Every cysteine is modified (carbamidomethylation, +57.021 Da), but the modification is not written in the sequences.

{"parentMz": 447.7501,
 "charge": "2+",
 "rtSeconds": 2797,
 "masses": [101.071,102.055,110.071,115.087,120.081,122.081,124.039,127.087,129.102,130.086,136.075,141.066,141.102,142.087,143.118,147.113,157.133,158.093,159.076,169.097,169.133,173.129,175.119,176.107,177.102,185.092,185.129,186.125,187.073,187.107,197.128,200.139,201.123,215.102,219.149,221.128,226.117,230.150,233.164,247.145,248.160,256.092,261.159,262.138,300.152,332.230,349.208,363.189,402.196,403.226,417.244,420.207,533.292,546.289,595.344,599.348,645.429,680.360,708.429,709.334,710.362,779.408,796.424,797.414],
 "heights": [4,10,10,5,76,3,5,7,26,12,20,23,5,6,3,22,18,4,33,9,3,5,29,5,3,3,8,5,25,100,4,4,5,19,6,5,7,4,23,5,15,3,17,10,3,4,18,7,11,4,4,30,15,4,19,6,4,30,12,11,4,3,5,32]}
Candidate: GELFVTTK
Match probability: 0.95
Alternative assignments: none in contention
Modified residues: none | Precursor error: -0.2 ppm | Intensity explained: 33% | Cleavages seen: 5 of 7 | Source protein: 2,5-diketo-D-gluconate reductase B (dkgB, Q1LCA3) | Species: Cupriavidus metallidurans | Neutral mass: 893.486 Da
Matched peaks: [(102.055, "imm E"), (120.081, "imm F"), (129.102, "y1-H2O"), (130.086, "y1-NH3"), (147.113, "y1"), (159.076, "a2"), (187.073, "b2"), (230.150, "y2-H2O"), (248.160, "y2"), (300.152, "b3"), (349.208, "y3"), (546.289, "b5"), (595.344, "y5"), (708.429, "y6")]
Likely interfering peptide: DVFLGTDK (2+), giving b2 215.102, y2 262.138, y3 363.189, y4 420.207, y5 533.292, y6 680.360

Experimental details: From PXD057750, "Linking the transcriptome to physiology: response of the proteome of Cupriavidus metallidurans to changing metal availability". The sample derives from Cupriavidus metallidurans CH34. Conditions of this sample: medium: Tris-buffered mineral salt medium with sodium gluconate. Digested with trypsin. For these measurements the instrument was Orbitrap Exploris 480 and fragmentation was done by HCD.